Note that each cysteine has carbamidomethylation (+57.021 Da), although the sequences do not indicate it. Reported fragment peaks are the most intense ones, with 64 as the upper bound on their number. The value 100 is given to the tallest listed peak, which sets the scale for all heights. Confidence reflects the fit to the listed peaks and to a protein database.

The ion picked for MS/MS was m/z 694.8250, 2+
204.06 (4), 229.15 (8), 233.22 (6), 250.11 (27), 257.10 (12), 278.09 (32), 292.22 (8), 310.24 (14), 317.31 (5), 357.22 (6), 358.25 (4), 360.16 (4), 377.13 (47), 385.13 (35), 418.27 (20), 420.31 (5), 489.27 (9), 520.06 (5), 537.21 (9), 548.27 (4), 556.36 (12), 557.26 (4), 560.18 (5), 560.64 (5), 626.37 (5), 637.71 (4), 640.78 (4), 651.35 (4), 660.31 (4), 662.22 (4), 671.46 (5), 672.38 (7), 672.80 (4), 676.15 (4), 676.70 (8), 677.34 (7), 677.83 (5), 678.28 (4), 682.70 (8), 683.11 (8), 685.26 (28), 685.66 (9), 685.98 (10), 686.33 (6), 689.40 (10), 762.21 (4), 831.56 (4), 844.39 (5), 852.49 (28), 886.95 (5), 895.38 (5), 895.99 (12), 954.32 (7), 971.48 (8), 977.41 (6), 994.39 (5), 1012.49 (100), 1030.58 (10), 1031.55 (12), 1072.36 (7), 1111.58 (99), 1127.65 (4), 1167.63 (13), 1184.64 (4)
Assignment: NYVCYEAATIGK [0.99]
Chemical formula: C61H93N15O20S
Precursor mass error: -6.3 ppm
Matched intensity: 59%
Bond coverage: 8 of 11
Protein match: glucose-6-phosphate 1-epimerase (AB1Y20_018758, A0AB34JSC0)
Location: 253-264
Species: Prymnesium parvum
Peak labels:
204.06  y2
250.11  a2
278.09  b2
317.31  y3
360.16  b3-NH3
377.13  b3
418.27  y4
489.27  y5
537.21  b4
556.36  y10 2+
671.46  y7-H2O
685.98  parent-H2O 2+
689.40  y7
852.49  y8
954.32  b8-NH3
971.48  b8
994.39  y9-H2O
1012.49  y9
1072.36  b9
1111.58  y10
1167.63  b10-H2O

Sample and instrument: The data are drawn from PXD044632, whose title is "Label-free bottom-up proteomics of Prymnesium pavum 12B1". The material is from Prymnesium parvum. Sample conditions: strain: 12B1; material: lyophilized cell pellet; extract: tryptic peptides (urea/SDS lysate). Digestion: trypsin. The instrument was Orbitrap Fusion, and the fragmentation method was CID. MS2 resolution: low (0.5 m/z tolerance).